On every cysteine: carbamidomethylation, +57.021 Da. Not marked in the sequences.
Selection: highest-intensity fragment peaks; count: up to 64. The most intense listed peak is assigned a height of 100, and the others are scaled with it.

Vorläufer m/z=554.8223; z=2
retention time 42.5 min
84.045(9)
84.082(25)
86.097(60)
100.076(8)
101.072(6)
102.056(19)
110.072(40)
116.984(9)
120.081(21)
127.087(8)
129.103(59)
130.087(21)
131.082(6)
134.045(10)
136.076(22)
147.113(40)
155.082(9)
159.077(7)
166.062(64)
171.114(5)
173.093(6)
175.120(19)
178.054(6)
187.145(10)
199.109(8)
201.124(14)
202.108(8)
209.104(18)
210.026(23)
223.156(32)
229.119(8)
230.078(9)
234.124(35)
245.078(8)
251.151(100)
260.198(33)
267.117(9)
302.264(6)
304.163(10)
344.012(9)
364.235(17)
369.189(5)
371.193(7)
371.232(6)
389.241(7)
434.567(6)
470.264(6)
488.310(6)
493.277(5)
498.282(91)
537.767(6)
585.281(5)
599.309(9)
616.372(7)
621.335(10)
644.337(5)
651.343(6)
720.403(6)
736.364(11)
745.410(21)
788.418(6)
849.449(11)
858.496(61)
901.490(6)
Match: IHLEQVELK
Confidence: 99%
Monoisotopic mass: 1107.6288 Da
Mass error: +1.1 ppm
Explained intensity: 64%
Organism: Ectocarpus siliculosus
Neutral mass: 1107.630 Da
Stretches of unproven order: none
Ion assignments: {"251.151": "b2", "498.282": "y8^2", "858.496": "y7", "86.097": "L/I immonium", "129.103": "y1-H2O", "110.072": "H immonium", "147.113": "y1", "260.198": "y2", "223.156": "a2", "84.082": "K-NH3 immonium", "745.410": "y6", "130.087": "y1-NH3", "102.056": "E immonium", "364.235": "b3", "201.124": "internal VE-CO", "849.449": "b7", "621.335": "b5", "84.045": "E-H2O immonium", "229.119": "internal VE", "616.372": "y5", "389.241": "y3", "371.193": "internal LEQ", "371.232": "y3-H2O", "488.310": "y4", "720.403": "b6", "470.264": "internal LEQV", "101.072": "Q immonium", "493.277": "b4"}

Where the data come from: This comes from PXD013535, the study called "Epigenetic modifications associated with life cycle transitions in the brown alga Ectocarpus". The biological source of the sample is Ectocarpus siliculosus. Experimental condition: strain: Ec32; material: histones from isolated nuclei; extract: acid-extracted histones, SDS-PAGE gel band, protease digest. Enzyme: trypsin. Note that the data were acquired on Q Exactive HF-X with HCD fragmentation.